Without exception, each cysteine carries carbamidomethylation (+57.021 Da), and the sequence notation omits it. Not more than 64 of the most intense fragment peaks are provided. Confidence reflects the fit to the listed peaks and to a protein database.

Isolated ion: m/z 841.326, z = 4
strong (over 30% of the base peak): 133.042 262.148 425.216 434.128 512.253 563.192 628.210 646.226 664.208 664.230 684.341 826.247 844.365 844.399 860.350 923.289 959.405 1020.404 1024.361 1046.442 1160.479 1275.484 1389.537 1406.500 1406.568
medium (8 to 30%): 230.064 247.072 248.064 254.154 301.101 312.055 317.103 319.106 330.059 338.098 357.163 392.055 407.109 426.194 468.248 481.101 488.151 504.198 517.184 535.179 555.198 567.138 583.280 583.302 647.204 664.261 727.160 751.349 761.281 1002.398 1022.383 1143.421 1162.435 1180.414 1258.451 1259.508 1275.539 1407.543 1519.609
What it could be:
1. CSADETPVCCCMDVGTIMDNSDCTASYSR (near certain, 99%)
Intensity explained: 52%
Bond coverage: 17 of 28
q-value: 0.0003
Protein match: UPF0381 protein YfcZ (yfcZ, P0AD33)
Organism: Escherichia coli
Precursor neutral mass: 3361.275 Da
Peaks accounted for:
133.042	a1
262.148	y2
301.101	b3-H2O
319.106	b3
357.163	internal PVC
407.109	internal CMD
425.216	y3
434.128	b4
481.101	internal CCC
512.253	y4
567.138	internal CCMD
583.280	y5
646.226	b6-H2O
664.230	b6
684.341	y6
761.281	b7
844.365	y7
860.350	b8
959.405	y8
1046.442	y9
1143.421	y10-NH3
1160.479	y10
1180.414	b10
1258.451	y11-NH3
1275.484	y11
1519.609	y13

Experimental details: The sample was obtained from Escherichia coli. Digestion protease: trypsin. Acquisition was done on TripleTOF 5600.